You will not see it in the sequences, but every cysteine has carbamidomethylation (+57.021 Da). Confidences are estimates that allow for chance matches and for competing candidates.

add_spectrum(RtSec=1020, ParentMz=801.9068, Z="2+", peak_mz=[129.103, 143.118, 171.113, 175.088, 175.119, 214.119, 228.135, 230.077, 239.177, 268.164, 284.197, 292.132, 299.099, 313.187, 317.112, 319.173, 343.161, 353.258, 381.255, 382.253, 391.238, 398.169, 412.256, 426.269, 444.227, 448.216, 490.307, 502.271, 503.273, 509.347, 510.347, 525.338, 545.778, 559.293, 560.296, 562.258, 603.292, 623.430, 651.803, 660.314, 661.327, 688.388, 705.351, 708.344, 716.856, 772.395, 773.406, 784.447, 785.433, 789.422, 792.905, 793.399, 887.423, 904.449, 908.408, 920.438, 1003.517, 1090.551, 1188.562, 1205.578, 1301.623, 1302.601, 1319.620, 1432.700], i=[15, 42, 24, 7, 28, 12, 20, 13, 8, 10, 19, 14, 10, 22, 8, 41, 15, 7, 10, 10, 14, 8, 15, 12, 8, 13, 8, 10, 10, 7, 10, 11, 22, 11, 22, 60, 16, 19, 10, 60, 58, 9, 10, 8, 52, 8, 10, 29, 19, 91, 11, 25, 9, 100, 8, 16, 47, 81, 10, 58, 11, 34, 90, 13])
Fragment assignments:
143.118  a2
171.113  b2
175.119  y1
214.119  internal VN
228.135  internal IN
230.077  internal ND
284.197  b3
299.099  internal NDS-H2O
317.112  internal NDS
319.173  y3
343.161  internal IND
448.216  y4
545.778  y10²⁺
562.258  y5
603.292  y11²⁺
651.803  y12-NH3²⁺
660.314  y12²⁺
661.327  y6
708.344  y13-NH3²⁺
716.856  y13²⁺
772.395  y7-NH3
789.422  y7
792.905  parent-H2O²⁺
793.399  parent-NH3²⁺
887.423  y8-NH3
904.449  y8
1003.517  y9
1090.551  y10
1205.578  y11
1302.601  y12-NH3
1319.620  y12
1432.700  y13
Assignment: GLINDSVDKVNEGSR
Match confidence: almost certain
Could also be: none in contention
Precursor mass error: -1.2 ppm; Cleavages seen: 12 of 14; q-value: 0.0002; Protein match: Methyl-accepting chemotaxis protein (VC_A1092, Q9KKL2); Protein positions: 529-543

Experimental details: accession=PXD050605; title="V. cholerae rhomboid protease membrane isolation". The sample analysed here came from Vibrio cholerae O1 biovar El Tor str. N16961. The sample: strain: N16961; material: membrane fraction; fraction: gel band 10. Protein cleavage by trypsin. Spectra from Orbitrap Fusion Lumos.